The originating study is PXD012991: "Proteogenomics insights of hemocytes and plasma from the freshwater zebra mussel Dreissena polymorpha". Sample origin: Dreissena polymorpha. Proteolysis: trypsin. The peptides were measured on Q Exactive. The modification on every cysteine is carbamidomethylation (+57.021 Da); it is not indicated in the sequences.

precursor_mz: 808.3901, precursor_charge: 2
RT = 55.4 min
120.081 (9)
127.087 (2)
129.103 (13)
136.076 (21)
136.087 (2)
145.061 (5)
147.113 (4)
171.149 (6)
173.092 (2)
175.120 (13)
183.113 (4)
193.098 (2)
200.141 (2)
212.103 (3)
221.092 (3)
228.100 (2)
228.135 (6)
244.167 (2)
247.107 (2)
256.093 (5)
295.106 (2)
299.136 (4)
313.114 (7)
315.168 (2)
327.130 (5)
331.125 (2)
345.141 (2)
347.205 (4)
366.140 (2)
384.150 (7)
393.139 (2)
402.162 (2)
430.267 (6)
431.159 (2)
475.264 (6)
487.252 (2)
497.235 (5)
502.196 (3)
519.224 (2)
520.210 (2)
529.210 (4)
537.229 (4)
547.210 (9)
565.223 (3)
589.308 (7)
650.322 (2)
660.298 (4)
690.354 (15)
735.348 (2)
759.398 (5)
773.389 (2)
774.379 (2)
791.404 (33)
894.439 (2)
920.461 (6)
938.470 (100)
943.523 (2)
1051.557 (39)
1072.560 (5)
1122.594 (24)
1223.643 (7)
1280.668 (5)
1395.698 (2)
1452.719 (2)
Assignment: YGN[Deamidated]GTAIFTTNGATAR, probability 0.99
Modifications: deamidation on N3
Elemental formula: C69H106N20O25
Error: +1.1 ppm
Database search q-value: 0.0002
From protein: methylmalonate-semialdehyde dehydrogenase (CoA acylating) (DPMN_094828, A0A9D4L5R8)
Identified fragments: immonium F at 120.081; immonium Y at 136.076; internal-TA at 173.092; y1 at 175.120; a2 at 193.098; b2 at 221.092; internal-GN[Deamidated]GT at 331.125; internal-N[Deamidated]GTA at 345.141; y3 at 347.205; b4 at 393.139; y5 at 475.264; a6 at 537.229; b6-18 at 547.210; b6 at 565.223; y6 at 589.308; b7-18 at 660.298; y7 at 690.354; y8-18 at 773.389; y8-17 at 774.379; y8 at 791.404; y9-18 at 920.461; y9 at 938.470; y10 at 1051.557; y11 at 1122.594; y12 at 1223.643; y13 at 1280.668; y14 at 1395.698; y15 at 1452.719